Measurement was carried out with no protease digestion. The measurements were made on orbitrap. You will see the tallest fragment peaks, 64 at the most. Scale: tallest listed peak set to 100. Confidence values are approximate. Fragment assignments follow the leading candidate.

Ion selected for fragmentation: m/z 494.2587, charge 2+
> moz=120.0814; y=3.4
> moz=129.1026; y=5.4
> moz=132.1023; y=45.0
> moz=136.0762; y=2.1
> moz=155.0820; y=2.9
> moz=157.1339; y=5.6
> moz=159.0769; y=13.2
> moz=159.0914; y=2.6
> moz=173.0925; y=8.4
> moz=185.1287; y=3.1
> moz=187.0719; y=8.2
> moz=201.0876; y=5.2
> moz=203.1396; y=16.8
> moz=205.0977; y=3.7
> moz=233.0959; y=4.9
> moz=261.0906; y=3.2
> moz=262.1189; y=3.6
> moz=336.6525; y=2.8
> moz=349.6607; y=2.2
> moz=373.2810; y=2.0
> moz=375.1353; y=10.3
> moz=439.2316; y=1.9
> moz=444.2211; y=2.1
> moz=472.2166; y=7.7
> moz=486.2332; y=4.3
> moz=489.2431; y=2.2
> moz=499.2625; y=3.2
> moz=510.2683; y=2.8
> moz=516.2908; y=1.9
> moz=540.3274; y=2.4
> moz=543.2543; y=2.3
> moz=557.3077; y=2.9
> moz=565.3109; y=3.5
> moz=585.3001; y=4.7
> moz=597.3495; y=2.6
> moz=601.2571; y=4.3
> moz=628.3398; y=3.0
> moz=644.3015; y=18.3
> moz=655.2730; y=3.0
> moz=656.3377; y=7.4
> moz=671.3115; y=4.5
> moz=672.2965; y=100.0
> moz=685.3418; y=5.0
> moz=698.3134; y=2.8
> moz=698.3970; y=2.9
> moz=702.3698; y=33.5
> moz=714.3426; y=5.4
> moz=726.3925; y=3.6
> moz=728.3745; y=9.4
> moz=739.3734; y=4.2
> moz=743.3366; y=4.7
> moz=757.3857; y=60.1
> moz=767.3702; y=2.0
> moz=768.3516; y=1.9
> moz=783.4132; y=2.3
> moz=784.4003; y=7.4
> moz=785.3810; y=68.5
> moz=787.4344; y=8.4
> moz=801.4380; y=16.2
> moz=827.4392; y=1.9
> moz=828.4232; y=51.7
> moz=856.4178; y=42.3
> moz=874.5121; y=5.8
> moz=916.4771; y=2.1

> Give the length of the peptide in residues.
The peptide has 9 residues.

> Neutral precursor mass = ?
The m/z less the proton mass (1.00728), all multiplied by 2, is 986.503 Da.

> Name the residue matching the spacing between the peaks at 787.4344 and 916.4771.
The gap comes to 129.0427. The residue that fits is glutamate (E), residue mass 129.0426.

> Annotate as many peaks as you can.
y1+ at 132.1023, int(GE-CO) at 159.0769, a2+ at 173.0925, y2-H2O+ at 185.1287, int(GE) at 187.0719, b2+ at 201.0876, y2+ at 203.1396, b6++ at 336.6525, int(EERG) at 472.2166, b4+ at 486.2332, b5+ at 543.2543, a6+ at 644.3015, b6-NH3+ at 655.2730, b6+ at 672.2965, a7+ at 757.3857, b7-H2O+ at 767.3702, b7-NH3+ at 768.3516, b7+ at 785.3810, y7+ at 787.4344, a8+ at 828.4232, b8+ at 856.4178, y8+ at 916.4771

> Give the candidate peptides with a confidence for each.
AEERGELAL, very high

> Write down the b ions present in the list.
b2, b4, b5, b6, b7 and b8.

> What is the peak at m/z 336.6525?
Ion b6++ is the peak at m/z 336.6525: the first 6 residues (AEERGE), charge 2+.

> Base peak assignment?
You are looking at b6+ at m/z 672.2965, which corresponds to the first 6 residues (AEERGE), charge 1+.